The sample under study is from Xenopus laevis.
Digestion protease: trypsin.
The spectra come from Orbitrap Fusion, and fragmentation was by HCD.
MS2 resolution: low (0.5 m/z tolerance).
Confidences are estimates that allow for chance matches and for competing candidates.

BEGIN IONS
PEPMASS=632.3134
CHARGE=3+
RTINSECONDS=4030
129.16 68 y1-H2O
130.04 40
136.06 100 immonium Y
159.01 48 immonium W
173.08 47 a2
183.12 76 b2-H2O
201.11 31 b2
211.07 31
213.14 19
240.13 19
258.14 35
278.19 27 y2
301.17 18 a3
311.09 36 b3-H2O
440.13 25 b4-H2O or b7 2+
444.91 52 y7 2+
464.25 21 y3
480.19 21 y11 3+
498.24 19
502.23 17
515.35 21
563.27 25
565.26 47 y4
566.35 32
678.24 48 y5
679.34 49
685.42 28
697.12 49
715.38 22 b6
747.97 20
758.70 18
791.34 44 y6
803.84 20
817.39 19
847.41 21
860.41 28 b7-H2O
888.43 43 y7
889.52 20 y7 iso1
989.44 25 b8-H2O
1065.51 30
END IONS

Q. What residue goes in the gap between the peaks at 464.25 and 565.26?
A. The gap comes to 101.01. The residue that fits is threonine (T), residue mass 101.05.

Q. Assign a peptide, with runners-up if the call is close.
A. EAQEKEYEPLLTWMK - 99%